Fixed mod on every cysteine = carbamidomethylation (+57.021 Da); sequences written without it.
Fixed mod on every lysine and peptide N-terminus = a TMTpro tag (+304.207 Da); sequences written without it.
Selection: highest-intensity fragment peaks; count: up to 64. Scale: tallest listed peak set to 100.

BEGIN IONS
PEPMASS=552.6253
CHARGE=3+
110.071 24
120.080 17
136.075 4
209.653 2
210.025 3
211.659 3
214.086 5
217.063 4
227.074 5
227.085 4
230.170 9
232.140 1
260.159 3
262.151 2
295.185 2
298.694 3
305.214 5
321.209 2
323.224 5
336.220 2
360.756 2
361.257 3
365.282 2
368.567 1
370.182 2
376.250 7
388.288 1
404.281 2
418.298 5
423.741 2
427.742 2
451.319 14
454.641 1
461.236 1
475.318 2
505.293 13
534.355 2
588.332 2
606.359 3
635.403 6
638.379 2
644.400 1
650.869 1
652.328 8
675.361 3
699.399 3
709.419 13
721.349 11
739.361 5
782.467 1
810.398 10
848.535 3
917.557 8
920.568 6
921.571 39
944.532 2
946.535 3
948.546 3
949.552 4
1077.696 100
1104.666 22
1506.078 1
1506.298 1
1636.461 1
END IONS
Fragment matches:
451.32,y1
699.40,y3
423.74,y4 2+
376.25,b1
505.29,b2
652.33,b3
739.36,b4
810.40,b5
534.36,y2-H2O
635.40,y3-CH4SO
782.47,y4-CH4SO
588.33,b3-CH4SO
675.36,b4-CH4SO
721.35,b4-H2O
120.08,immonium F
305.21,cleaved tag
Possible peptides:
#1 AEM[+15.9949]SAFM[+15.9949]TK	secure, 99%
PTMs: oxidation on M3 and oxidation on M7; Elemental formula: C59[13C]14H120N12[15N]4O22S2; Calculated monoisotopic mass: 1654.8556 Da; Error: -0.9 ppm; Bond coverage: 7 of 8; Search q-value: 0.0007; Observed mass: 1654.854 Da; Stretches of unproven order: M7-T8

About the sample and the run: Proteins were proteolysed with trypsin. The spectra were recorded on Orbitrap Exploris 480. Processing: isotope clusters collapsed and converted to charge 1; other peaks left as measured.